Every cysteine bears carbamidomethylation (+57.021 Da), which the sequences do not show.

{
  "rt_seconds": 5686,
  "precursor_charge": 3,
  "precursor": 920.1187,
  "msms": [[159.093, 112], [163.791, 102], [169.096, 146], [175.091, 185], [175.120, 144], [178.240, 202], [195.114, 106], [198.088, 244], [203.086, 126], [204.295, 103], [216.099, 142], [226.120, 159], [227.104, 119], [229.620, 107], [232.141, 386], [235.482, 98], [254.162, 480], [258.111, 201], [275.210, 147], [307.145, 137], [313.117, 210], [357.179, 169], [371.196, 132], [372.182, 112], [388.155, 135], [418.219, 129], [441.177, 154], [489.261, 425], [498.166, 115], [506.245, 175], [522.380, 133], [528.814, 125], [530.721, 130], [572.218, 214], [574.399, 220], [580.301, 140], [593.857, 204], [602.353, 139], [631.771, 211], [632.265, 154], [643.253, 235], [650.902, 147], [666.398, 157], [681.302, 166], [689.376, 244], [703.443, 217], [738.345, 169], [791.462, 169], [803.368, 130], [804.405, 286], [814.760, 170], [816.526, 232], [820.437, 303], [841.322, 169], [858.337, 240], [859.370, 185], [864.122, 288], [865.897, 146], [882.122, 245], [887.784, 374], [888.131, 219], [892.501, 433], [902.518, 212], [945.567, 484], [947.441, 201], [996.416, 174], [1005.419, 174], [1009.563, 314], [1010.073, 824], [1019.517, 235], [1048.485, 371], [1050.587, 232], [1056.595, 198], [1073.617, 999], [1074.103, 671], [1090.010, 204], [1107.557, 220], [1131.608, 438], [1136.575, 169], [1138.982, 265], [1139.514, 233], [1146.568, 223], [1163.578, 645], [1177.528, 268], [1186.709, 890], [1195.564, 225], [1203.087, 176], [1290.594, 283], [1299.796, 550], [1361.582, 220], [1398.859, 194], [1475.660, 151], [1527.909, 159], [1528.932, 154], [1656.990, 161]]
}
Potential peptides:
1. AMS[+79.9663]QDGASQFQEVILQELELSVKK - 0.90
Modifications: phosphorylation on S3; Formula: C116H193N30O43PS; Monoisotopic mass: 2757.3296 Da; Mass error: +1.7 ppm; Backbone bonds with an ion: 12 of 23; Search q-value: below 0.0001; Protein's organism: Mus musculus; Precursor neutral mass: 2757.334 Da; Residues whose order the peaks leave open: A1-M2, S3-A7, S8-Q11, L20-V22
Fragment matches:
275.210,y2 +KK
574.399,y5 +LSV
703.443,y6 +E
816.526,y7 +L
945.567,y8 +E
1073.617,y9 +Q
1186.709,y10 +L
593.857,y10 2+
1299.796,y11 +I
1398.859,y12 +V
1527.909,y13 +E
1009.563,y17 2+
203.086,b2 +AM
1056.595,y9-NH3
528.814,y9-NH3 2+
572.218,b6-H3PO4
643.253,b7-H3PO4
858.337,b9-H3PO4
1005.419,b10-H3PO4
1361.582,b13-H3PO4
175.091,a2
198.088,internal-GAS-H2O
216.099,internal-GAS
357.179,internal-QEV
371.196,internal-LQE
372.182,internal-ELE

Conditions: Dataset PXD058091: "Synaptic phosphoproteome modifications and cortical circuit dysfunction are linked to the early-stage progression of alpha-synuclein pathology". Organism of origin: Mus musculus. Experimental condition: strain: C57; material: sensorimotor cortex homogenate; treatment: alpha-synuclein preformed fibrils; time: 3 months post-injection; extract: phosphopeptide enrichment (PolyMAC). The sample was digested using trypsin. Mass spectrometer: Orbitrap Fusion Lumos. Fragmentation method: HCD.